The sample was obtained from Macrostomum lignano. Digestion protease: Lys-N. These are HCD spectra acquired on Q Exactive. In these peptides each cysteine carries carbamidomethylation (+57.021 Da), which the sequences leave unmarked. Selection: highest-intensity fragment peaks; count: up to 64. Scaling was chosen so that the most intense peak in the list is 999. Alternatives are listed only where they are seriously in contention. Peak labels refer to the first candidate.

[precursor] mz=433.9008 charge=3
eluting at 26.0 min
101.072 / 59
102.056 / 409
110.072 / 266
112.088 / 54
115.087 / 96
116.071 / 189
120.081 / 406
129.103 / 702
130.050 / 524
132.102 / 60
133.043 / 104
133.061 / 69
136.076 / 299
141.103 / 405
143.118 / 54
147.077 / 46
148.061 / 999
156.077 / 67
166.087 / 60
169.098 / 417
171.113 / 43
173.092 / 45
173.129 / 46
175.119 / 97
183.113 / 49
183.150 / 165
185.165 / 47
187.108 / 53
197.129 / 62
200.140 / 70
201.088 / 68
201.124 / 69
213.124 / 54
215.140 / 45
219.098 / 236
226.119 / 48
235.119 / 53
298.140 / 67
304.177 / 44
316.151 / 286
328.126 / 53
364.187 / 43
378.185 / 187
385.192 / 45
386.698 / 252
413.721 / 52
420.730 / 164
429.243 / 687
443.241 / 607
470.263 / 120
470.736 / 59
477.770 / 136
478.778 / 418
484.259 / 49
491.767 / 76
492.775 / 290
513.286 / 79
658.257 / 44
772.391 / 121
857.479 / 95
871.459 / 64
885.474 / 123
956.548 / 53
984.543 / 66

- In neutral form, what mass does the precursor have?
  It comes to 1298.681 Da, via (m/z − 1.00728) × 3.

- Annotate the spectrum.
  y1 148.061
y2 219.098
y3 316.151
b6 772.391
b6++ 386.698
b7 885.474
b7++ 443.241
b8 984.543
b8++ 492.775
y1-H2O 130.050
y2-H2O 201.088
y3-H2O 298.140
b2-NH3 226.119
b6-NH3++ 378.185
b8-NH3++ 484.259
a7 857.479
a8 956.548
immonium E 102.056
immonium R-NH3 112.088
immonium C(cam) 133.043

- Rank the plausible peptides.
  KNRVCNLVPAE, near certain

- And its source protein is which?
  Pulmonary surfactant-associated protein B (BOX15_Mlig011638g1, A0A267FH96), residues 339 to 349; it is shared, with other genes numbering 5.

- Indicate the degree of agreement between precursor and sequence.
  m/z calculated: 433.8994. Resulting error: +3.1 ppm.

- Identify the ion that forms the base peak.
  The ion observed at m/z 148.061 is y1. It represents the last residue (E), charge 1+.

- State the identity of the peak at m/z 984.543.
  The ion observed at m/z 984.543 is b8. It represents the first 8 residues (KNRVCNLV), charge 1+.